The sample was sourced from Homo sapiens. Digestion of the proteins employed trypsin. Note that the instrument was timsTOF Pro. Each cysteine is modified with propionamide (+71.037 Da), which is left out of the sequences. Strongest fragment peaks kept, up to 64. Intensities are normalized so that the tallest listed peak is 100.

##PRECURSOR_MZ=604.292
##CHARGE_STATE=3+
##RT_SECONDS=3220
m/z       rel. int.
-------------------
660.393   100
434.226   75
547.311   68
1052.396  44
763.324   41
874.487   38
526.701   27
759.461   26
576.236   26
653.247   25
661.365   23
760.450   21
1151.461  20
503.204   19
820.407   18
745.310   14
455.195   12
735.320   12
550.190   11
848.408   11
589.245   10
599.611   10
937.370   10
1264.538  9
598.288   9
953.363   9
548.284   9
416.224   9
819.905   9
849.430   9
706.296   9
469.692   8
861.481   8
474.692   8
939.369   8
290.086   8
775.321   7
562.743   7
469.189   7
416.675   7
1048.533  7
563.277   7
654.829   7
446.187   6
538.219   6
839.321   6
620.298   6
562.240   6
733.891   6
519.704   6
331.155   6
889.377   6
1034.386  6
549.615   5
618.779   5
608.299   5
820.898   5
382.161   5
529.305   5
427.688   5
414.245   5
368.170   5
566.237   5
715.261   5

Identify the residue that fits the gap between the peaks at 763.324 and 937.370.
The two peaks differ by 174.046; this matches cysteine (C) with propionamide, residue mass 174.046.

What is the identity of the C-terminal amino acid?
K, that is, lysine.

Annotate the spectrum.
434.23: y4+
547.31: y5+
660.39: y6+
759.46: y7+
874.49: y8+
1048.53: y9+
654.83: y11++
819.91: y13++
848.41: y14++
503.20: b4+
763.32: b6+
382.16: b6++
937.37: b7+
469.19: b7++
1052.40: b8+
526.70: b8++
1151.46: b9+
576.24: b9++
1264.54: b10+
529.31: y5-H2O+
745.31: b6-H2O+
1034.39: b8-H2O+
735.32: a6+
598.29: parent-H2O+++
331.16: int CR
469.69: b7++ iso1
820.41: y13++ iso1

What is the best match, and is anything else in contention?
{"N(+0.98)GCRPYCDVLIGETK": 0.98}

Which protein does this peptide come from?
Auxilin (DNAJC6, O75061), residues 249 to 263.

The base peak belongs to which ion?
The m/z 660.393 peak is y6+, meaning the last 6 residues (LIGETK), charge 1+.